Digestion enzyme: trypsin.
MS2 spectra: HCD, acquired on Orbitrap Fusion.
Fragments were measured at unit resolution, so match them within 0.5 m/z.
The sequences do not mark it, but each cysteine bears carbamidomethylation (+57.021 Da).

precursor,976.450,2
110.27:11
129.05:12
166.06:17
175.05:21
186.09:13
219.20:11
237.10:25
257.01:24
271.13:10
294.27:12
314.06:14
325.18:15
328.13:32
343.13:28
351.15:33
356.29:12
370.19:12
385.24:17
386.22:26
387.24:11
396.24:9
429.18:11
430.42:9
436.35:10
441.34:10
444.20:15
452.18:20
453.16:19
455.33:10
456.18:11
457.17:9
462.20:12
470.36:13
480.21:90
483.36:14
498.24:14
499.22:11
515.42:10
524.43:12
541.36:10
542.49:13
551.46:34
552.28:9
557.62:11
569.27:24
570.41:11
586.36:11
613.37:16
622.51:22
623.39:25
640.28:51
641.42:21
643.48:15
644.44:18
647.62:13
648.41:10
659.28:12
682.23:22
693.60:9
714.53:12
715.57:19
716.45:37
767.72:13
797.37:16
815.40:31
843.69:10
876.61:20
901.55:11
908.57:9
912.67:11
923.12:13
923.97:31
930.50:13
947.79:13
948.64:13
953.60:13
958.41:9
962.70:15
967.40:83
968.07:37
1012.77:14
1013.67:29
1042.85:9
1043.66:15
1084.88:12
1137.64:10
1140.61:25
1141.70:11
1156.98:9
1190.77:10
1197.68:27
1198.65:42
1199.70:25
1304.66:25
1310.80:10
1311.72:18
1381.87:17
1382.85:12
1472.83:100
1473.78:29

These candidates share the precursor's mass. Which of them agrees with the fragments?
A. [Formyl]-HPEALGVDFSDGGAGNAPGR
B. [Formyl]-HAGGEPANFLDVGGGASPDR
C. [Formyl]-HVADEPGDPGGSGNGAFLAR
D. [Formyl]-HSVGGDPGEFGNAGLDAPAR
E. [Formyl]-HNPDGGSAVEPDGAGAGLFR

B fits best. The counts of b and y ions that match are 8 for A, 19 for B, 5 for C, 4 for D and 4 for E.

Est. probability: 0.90
Peak labels: {"b1": 166.06, "y1": 175.05, "b2-H2O": 219.20, "b2": 237.10, "b3": 294.27, "b4": 351.15, "y3-NH3": 370.19, "y3": 387.24, "a5": 452.18, "b5-H2O": 462.20, "b5": 480.21, "y7": 659.28, "y8": 716.45, "y9-H2O": 797.37, "y9": 815.40, "y10": 930.50, "precursor-H2O²⁺": 967.40, "y11": 1043.66, "b11": 1137.64, "y13": 1304.66, "y15": 1472.83, "y15 M+1": 1473.78}